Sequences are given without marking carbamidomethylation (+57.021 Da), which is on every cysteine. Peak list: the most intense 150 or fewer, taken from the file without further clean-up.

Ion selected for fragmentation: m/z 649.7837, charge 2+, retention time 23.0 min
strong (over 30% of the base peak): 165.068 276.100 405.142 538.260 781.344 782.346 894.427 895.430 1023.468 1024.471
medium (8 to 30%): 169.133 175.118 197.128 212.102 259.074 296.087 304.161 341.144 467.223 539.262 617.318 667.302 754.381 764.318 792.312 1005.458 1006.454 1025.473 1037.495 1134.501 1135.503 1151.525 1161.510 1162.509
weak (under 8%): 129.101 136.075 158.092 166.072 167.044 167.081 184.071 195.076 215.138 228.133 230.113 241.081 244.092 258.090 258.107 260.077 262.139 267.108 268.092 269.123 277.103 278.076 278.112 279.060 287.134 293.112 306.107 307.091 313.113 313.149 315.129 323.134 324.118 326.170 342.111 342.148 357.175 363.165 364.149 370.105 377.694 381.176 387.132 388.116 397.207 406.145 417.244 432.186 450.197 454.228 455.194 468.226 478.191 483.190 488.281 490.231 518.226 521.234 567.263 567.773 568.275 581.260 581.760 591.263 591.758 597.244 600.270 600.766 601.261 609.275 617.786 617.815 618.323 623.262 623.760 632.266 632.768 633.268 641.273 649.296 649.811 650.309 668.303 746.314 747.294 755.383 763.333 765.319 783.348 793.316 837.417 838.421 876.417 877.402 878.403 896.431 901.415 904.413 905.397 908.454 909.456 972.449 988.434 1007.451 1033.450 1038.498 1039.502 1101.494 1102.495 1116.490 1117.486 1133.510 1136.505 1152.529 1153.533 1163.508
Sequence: M(ox)QEINEAYER
Posterior probability: 0.99
Mods: oxidation on M1
Chemical formula: C53H83N15O21S
Calculated monoisotopic mass: 1297.5609 Da
Intensity explained: 71%
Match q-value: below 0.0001
Protein: Alcohol dehydrogenase GroES domain protein (Fjoh_3293, A5FER6)
Location: 324-333
Protein's organism: Flavobacterium johnsoniae
Neutral mass: 1297.553 Da
Order taken from the database: none
Marked peaks:
- y6, 781.34
- y8, 1023.47
- y7, 894.43
- y8 13C, 1024.47
- y7 13C, 895.43
- b3, 405.14
- y4, 538.26
- b2, 276.10
- y6 13C, 782.35
- y5, 667.30
- y1, 175.12
- y9-NH3, 1134.50
- b2-NH3, 259.07
- y3, 467.22
- y8-H2O, 1005.46
- b3-CH4SO, 341.14
- y9, 1151.53
- y9-NH3 13C, 1135.50
- b2-CH4SO, 212.10
- y6-NH3, 764.32
- y2, 304.16
- y8-H2O 13C, 1006.45
- y8 13C2, 1025.47
- y4 13C, 539.26
- y9 13C, 1152.53
- y5 13C, 668.30
- b5, 632.27
- y7 13C2, 896.43
- b3 13C, 406.15
- y3-NH3, 450.20
- y7-NH3, 877.40
- NE internal, 244.09
- NEA internal, 315.13
- y2-NH3, 287.13
- QE-CO internal, 230.11
- b2-H2O, 258.09
- b3-NH3, 388.12
- y6 13C2, 783.35
- b4, 518.23
- y6-NH3 13C, 765.32
- a4, 490.23
- b3-H2O, 387.13
- y9-H2O(2+), 567.26
- b2 13C, 277.10
- y6-H2O, 763.33
- y8-H2O 13C2, 1007.45
- y9-H2O, 1133.51
- EAY internal, 364.15
- prec-CH4SO(2+), 617.79
- y1-NH3, 158.09
- y9-NH3 13C2, 1136.51
- EIN internal, 357.18
- b3-CH4SO 13C, 342.15
- y3 13C, 468.23
- YE internal, 293.11
- QE internal, 258.11
- NEAY internal, 478.19
- y4-NH3, 521.23
- y7-H2O, 876.42
- prec-NH3(2+), 641.27
- b5 13C, 633.27
- y9 13C2, 1153.53
- immonium Y, 136.08
- IN internal, 228.13
- b2-NH3 13C, 260.08
- b4-CH4SO, 454.23
- y7-NH3 13C, 878.40

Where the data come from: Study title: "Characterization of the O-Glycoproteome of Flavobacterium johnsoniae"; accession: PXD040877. This one is from Flavobacterium johnsoniae UW101. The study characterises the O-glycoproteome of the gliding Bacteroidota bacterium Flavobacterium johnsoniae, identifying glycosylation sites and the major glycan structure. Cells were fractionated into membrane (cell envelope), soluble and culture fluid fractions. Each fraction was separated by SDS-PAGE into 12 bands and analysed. Sample conditions: strain: UW101; material: soluble fraction; extract: SDS-PAGE gel bands, trypsin digest. Protease used: trypsin. Instrument used: Orbitrap Fusion Lumos.